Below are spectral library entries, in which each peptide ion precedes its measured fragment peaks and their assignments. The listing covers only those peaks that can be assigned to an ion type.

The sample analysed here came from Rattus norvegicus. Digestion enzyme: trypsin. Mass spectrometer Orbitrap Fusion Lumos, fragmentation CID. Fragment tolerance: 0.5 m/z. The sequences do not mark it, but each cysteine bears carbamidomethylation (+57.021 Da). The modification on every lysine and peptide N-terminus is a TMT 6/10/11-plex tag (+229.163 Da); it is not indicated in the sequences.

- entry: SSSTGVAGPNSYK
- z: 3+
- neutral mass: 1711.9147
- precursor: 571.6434
                  M/Z    Relative intensity            Annotation
-----------------------------------------------------------------
                374.8                    14                 b6 2+
                376.3                    36                    y1
                377.2                     3               y1 iso1
                410.5                    74                 b7 2+
                419.3                   100                 y5 2+
                429.9                    13             b8-H2O 2+
                438.7                    45                 b8 2+
                447.7                    87                 y6 2+
                473.3                     3                b3-H2O
                474.5                    19             y7-H2O 2+
                483.4                    46                 y7 2+
                487.2                     5                 b9 2+
                539.4                    38                    y2
                540.3                     5               y2 iso1
                544.3                     9                b10 2+
                561.3                     3                 y9 2+
                565.7                    57         parent-H2O 3+
                578.9                     9            b11-H2O 2+
                588.0                    60                b11 2+
                608.4                     5                y3-H2O
                626.4                    15                    y3
                627.4                     3               y3 iso1
                649.3                     6                    b5
                650.3                     2               b5 iso1
                655.5                     2                y11 2+
                660.3                    24            b12-H2O 2+
                740.4                     2                    y4
                748.4                    39                    b6
                749.4                     8               b6 iso1
                819.4                    70                    b7
                837.4                    18                    y5
                838.4                     5               y5 iso1
                876.5                    64                    b8
                877.4                    21               b8 iso1
                894.5                    15                    y6
                895.5                     3               y6 iso1
                965.5                     4                    y7
                966.5                     1               y7 iso1
Confidence in the match: almost certain, 99%

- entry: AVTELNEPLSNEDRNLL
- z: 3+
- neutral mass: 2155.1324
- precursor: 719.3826
                  M/Z    Relative intensity            Annotation
-----------------------------------------------------------------
                585.9                     9                y10 2+
                642.5                     7                b10 2+
                743.4                     5                    b5
                857.5                     5                    b6
                899.7                    17                b14 2+
                956.8                   100                b15 2+
                986.6                    11                    b7
                987.6                     5               b7 iso1
               1013.3                    38                b16 2+
               1170.6                     6                   y10
               1171.7                     3              y10 iso1
Confidence in the match: almost certain, 99%

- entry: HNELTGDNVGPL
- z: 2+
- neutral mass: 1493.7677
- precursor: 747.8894
                  M/Z    Relative intensity            Annotation
-----------------------------------------------------------------
                229.2                     7                    y2
                286.2                    21                    y3
                385.1                    11                    y4
                555.8                    51                 b8 2+
                596.4                    12   y6-H2O or b9-H2O 2+
                605.3                    81                 b9 2+
                633.9                    73                b10 2+
                671.2                    11                    y7
                672.2                     4               y7 iso1
                682.4                    33                b11 2+
                723.4                    26                    b4
                739.0                   100         parent-H2O 2+
                772.4                     7                    y8
                806.4                     3                b5-H2O
                824.4                    18                    b5
                881.5                     3                    b6
                996.5                    26                    b7
                997.3                     3               b7 iso1
               1110.6                    24                    b8
               1209.6                   100                    b9
               1210.7                    10               b9 iso1
               1266.6                    60                   b10
Confidence in the match: almost certain, 99%